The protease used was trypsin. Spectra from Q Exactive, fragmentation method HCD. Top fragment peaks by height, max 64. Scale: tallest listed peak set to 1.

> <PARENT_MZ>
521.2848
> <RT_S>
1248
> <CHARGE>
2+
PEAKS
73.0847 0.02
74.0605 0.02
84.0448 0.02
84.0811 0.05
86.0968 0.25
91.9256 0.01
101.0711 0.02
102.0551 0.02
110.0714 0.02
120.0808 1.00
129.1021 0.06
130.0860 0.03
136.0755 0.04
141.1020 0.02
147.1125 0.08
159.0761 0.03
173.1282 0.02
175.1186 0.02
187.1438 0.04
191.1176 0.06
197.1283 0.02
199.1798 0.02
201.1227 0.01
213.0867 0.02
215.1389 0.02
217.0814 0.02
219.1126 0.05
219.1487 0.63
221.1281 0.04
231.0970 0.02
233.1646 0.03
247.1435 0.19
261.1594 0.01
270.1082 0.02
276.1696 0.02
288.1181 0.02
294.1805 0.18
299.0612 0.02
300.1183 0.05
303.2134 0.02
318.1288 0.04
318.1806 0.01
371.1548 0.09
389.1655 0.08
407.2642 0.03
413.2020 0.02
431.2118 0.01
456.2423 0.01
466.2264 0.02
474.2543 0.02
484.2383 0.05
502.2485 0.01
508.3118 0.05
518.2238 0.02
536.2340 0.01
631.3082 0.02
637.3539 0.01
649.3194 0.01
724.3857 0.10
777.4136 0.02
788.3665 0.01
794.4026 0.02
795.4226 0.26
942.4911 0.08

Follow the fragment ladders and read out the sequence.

The precursor appears at m/z 521.2848 with charge 2+; its neutral mass is 1040.555 Da.

The y-ion series, read from the C-terminus, with a start of 19.018 (water plus a proton):
y1 147.1125: +128.0947 = K
y2 294.1805: +147.0680 = F
y3 407.2642: +113.0837 = L/I
y4 508.3118: +101.0476 = T
y5 637.3539: +129.0421 = E
y6 724.3857: +87.0318 = S
y7 795.4226: +71.0369 = A
y8 942.4911: +147.0685 = F
Between the last y ion and the whole peptide (MH+): 99.07 = V

For the b series, read from the N-terminus and start from a proton (1.007):
b2 247.1435: +246.1362 = a gap (could be F + V, in either order)
b3 318.1806: +71.0371 = A

matched_peptide = VFASETIFK; calculated_mass = 1040.554 Da. The masses do not tell L from I, so that choice is not read from the ladders.

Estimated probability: 99%
Peak assignments:
147.11,y1+
294.18,y2+
407.26,y3+
508.31,y4+
637.35,y5+
724.39,y6+
795.42,y7+
942.49,y8+
247.14,b2+
318.18,b3+
129.10,y1-H2O+
130.09,y1-NH3+
276.17,y2-H2O+
777.41,y7-H2O+
219.15,a2+
159.08,int(AS)
187.14,int(TI-CO)
191.12,int(FA-CO)
197.13,int(TI-H2O)
213.09,int(ET-H2O)
215.14,int(TI)
217.08,int(SE)
219.11,int(FA)
231.10,int(ET)
233.16,int(IF-CO)
261.16,int(IF)
270.11,int(ASE-H2O)
288.12,int(ASE)
300.12,int(SET-H2O)
318.13,int(SET)
389.17,int(ASET)
431.21,int(SETI)
74.06,Imm-T
84.04,Imm-E-H2O
84.08,Imm-K-NH3
86.10,Imm-L/I
102.06,Imm-E
120.08,Imm-F